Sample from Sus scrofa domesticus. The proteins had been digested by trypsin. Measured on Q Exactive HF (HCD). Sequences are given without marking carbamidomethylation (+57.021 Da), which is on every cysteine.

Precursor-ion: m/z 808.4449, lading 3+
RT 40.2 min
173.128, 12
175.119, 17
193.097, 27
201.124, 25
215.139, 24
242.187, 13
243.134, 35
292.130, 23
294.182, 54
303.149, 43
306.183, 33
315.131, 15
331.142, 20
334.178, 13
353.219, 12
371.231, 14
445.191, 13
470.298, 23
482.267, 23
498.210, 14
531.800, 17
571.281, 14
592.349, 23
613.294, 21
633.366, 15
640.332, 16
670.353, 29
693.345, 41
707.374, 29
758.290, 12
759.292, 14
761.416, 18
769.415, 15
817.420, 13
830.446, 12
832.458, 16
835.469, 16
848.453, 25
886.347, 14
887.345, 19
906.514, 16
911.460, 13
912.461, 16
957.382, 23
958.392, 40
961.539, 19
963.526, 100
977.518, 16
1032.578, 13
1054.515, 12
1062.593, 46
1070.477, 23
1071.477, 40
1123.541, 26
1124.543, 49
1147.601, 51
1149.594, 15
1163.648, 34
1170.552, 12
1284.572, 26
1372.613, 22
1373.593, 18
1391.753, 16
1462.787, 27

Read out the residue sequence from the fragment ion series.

From precursor m/z 808.4449 and charge 3+, the neutral mass comes to 2422.313 Da.

y ions: C-terminus first, starting mass water plus a proton (19.018):
y2 294.182: +275.164 = a mass that would fit F + K
y ion 592.349: +298.167 = a gap of unknown composition
y ion 707.374: +115.025 = D
y ion 835.469: +128.095 = K
y ion 906.514: +71.045 = A
y ion 963.526: +57.012 = G
y ion 1062.593: +99.067 = V
y ion 1163.648: +101.055 = T
y ion 1391.753: +228.105 = a mass that would fit D + L/I, or E + V, or M + P, or N + N
y ion 1462.787: +71.034 = A
Going from the last y ion to the whole peptide (MH+): 960.53 = a gap of unknown composition

Take a proton (1.007) as the start and read the b series from the N-terminus:
b2 242.187: +241.180 = a mass that would fit K + L/I
b3 371.231: +129.044 = E
b4 470.298: +99.067 = V
b5 633.366: +163.068 = Y
b6 761.416: +128.050 = Q
b7 848.453: +87.037 = S
b8 961.539: +113.086 = L/I
b9 1032.578: +71.039 = A
b10 1147.601: +115.023 = D

Given the precursor mass, the b ion at 1147.601 and the y ion at 1163.648 break bonds that are 113.08 apart: L/I

Sequence with mass gaps: [gap 241.180]EVYQSLADLTVGAKD[gap 298.167][gap 275.164]. L is written for L/I.

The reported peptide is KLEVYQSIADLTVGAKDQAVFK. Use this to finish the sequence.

The gap of 241.180 is KL, calculated 241.179.
The gap of 298.167 is QAV, calculated 298.164.
The gap of 275.164 is FK, calculated 275.163.
The peptide's calculated mass is 2422.311 Da.

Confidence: 0.99
Peaks accounted for:
m/z 294.182: y2
m/z 592.349: y5
m/z 707.374: y6
m/z 835.469: y7
m/z 906.514: y8
m/z 963.526: y9
m/z 482.267: y9²⁺
m/z 1062.593: y10
m/z 531.800: y10²⁺
m/z 1163.648: y11
m/z 1391.753: y13
m/z 1462.787: y14
m/z 977.518: y18²⁺
m/z 242.187: b2
m/z 371.231: b3
m/z 470.298: b4
m/z 633.366: b5
m/z 761.416: b6
m/z 848.453: b7
m/z 961.539: b8
m/z 1032.578: b9
m/z 1147.601: b10
m/z 353.219: b3-H2O
m/z 830.446: b7-H2O
m/z 173.128: SI-CO internal
m/z 201.124: SI internal
m/z 215.139: LT internal
m/z 292.130: YQ internal
m/z 315.131: DQA internal
Looks chimeric with: LESDVLAQMEYCR, 2+, precursor 807.37. Ions: y1 175.119, b2 243.134, b4 445.191, y3 498.210, y8 1070.477, y10 1284.572